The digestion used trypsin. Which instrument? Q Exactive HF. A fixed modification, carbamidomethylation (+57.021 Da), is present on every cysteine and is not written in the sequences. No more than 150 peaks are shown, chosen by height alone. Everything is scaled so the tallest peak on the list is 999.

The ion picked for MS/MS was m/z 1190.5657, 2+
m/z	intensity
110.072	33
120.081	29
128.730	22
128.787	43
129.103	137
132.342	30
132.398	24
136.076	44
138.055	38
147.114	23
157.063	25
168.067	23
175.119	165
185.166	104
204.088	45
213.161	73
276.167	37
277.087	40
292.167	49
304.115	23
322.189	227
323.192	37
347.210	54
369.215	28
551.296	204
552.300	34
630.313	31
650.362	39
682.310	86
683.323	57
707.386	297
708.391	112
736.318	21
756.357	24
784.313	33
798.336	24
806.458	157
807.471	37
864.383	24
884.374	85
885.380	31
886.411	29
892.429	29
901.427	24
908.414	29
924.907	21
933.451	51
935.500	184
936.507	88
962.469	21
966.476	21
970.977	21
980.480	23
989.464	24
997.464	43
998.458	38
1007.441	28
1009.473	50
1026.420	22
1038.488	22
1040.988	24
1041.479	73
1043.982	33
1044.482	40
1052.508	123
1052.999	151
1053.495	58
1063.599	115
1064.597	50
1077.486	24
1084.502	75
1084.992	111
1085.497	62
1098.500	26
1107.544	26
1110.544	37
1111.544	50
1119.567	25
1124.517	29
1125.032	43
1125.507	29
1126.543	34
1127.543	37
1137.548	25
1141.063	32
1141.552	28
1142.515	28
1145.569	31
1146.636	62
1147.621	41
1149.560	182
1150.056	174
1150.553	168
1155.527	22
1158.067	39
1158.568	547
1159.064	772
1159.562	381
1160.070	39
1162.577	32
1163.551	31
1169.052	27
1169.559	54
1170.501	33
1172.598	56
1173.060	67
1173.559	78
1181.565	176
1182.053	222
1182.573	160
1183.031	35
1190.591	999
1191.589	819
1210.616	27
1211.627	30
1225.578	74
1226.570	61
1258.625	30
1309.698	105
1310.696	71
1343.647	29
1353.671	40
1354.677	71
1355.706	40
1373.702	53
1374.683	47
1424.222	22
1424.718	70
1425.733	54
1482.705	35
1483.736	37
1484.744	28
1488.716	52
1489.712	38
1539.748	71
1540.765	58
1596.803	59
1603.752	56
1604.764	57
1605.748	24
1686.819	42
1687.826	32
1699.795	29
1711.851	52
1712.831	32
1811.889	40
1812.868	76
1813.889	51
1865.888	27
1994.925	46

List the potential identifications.
LVSSENFDDYM[Oxidation]KEVGVGFATR (prob. 0.99)

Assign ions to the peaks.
{"120.08": "imm. F", "136.08": "imm. Y", "175.12": "y1", "185.17": "a2", "213.16": "b2", "276.17": "y2", "304.12": "internal SSE", "347.21": "y3", "369.22": "b4-H2O", "551.30": "y5", "552.30": "y5+i", "630.31": "b6", "650.36": "y6", "707.39": "y7", "708.39": "y7+i", "806.46": "y8", "935.50": "y9", "936.51": "y9+i", "997.46": "y17(2+)", "1007.44": "b9", "1040.99": "y18(2+)", "1043.98": "b19-H2O(2+)", "1044.48": "b19-H2O(2+)+i", "1063.60": "y10", "1064.60": "y10+i", "1084.50": "y19(2+)", "1125.51": "y20-NH3(2+)", "1146.64": "y11-CH4SO", "1158.57": "parent-CH4SO(2+)", "1159.06": "parent-CH4SO(2+)+i", "1159.56": "parent-CH4SO(2+)+2i", "1160.07": "parent-CH4SO(2+)+3i", "1170.50": "b10", "1181.57": "parent-H2O(2+)", "1210.62": "y11", "1211.63": "y11+i", "1309.70": "y12-CH4SO", "1310.70": "y12-CH4SO+i", "1355.71": "y12-H2O", "1373.70": "y12", "1424.72": "y13-CH4SO", "1425.73": "y13-CH4SO+i", "1488.72": "y13", "1489.71": "y13+i", "1539.75": "y14-CH4SO", "1603.75": "y14", "1604.76": "y14+i", "1686.82": "y15-CH4SO", "1687.83": "y15-CH4SO+i"}

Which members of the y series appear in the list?
y1, y2, y3, y5, y6, y7, y8, y9, y10, y11, y12, y13, y14, y17, y18 and y19.

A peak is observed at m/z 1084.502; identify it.
m/z 1084.502 represents y19(2+), namely the last 19 residues (SSENFDDYMKEVGVGFATR), charge 2+.

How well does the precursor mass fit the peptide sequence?
The error is +4.9 ppm relative to the theoretical m/z of 1190.5599.